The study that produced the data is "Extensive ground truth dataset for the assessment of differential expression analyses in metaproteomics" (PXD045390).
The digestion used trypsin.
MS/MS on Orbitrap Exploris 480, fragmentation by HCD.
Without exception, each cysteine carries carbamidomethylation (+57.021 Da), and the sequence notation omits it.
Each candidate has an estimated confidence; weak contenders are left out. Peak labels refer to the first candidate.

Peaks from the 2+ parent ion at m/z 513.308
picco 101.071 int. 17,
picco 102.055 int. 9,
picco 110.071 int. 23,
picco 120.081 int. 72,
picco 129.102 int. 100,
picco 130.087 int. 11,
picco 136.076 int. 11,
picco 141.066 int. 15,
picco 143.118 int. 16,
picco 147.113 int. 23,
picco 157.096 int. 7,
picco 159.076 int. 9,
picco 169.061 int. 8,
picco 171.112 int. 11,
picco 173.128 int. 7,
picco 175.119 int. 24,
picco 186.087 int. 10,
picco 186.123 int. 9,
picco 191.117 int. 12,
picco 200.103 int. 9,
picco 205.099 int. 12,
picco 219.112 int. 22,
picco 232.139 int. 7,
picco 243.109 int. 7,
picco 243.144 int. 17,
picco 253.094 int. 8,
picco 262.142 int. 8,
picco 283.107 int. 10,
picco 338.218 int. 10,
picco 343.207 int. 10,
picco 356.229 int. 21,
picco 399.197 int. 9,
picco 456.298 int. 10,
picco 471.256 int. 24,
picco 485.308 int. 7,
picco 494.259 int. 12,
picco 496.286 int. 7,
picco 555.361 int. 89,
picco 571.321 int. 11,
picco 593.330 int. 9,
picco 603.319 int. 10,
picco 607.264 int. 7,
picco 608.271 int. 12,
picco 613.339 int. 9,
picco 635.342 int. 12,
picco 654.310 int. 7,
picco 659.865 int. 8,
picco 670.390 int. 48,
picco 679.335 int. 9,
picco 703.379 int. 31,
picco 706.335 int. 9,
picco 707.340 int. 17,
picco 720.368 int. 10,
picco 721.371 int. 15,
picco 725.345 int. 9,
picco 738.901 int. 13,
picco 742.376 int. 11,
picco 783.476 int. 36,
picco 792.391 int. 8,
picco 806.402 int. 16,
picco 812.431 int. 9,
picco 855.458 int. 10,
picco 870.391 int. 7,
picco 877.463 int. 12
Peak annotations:
175.12: y1+
232.14: y2+
555.36: y5+
670.39: y6+
783.48: y7+
243.14: b3+
356.23: b4+
471.26: b5+
338.22: b4-H2O+
Call: GGKIDPLIGR
Confidence: 99%
Modifications: none | Cleavages seen: 5 of 9